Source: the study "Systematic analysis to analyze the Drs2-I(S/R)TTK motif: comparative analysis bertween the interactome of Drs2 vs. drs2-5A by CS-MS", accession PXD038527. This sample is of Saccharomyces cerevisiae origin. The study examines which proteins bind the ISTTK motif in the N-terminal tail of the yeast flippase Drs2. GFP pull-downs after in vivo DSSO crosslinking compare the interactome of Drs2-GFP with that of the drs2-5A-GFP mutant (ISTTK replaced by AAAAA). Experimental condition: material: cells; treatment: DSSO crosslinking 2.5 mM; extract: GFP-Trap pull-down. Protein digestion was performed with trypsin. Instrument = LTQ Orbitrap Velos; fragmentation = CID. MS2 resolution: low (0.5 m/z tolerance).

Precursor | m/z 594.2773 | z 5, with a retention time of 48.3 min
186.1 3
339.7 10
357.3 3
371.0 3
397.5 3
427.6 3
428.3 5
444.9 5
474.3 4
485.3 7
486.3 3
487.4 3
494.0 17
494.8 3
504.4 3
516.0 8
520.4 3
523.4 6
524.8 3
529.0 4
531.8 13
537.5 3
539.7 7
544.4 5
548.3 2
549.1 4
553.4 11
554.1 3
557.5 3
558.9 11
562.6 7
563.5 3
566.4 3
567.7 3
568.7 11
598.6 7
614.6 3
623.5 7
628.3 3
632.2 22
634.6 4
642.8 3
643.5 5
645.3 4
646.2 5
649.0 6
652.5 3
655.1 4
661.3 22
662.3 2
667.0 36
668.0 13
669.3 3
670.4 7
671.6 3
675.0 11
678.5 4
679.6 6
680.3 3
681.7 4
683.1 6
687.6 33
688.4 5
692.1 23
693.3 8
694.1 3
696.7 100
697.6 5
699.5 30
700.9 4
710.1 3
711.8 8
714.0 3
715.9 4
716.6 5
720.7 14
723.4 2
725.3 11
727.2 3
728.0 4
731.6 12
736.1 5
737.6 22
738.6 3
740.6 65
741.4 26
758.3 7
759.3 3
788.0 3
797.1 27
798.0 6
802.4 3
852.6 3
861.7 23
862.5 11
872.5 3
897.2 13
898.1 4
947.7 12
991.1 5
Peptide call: ANSDKELNN[+0.9840]STAEIFSEAHDDFVEKR [65%] / ANSDKELN[+0.9840]NSTAEIFSEAHDDFVEKR [15%] / AN[+0.9840]SDKELNNSTAEIFSEAHDDFVEKR [10%]
These differ only in where the modification sits.
From protein: Phospholipid-transporting ATPase DRS2 (DRS2, P39524)
Protein positions: 273-298
Protein's organism: Saccharomyces cerevisiae
Precursor neutral mass: 2966.350 Da
Ions assigned, assuming the first:
mz,ion
678.5,y_5
339.7,y_5^2
558.9,y_9^2
667.0,y_11^2
740.6,y_12^2
797.1,y_13^2
531.8,y_13^3
861.7,y_14^2
897.2,y_15^2
947.7,y_16^2
632.2,y_16^3
699.5,y_18^3
737.6,y_19^3
186.1,b_2
645.3,b_6
758.3,b_7
872.5,b_8
687.6,b_19^3
661.3,y_17^3 or y_5-NH3
759.3,b_7 iso1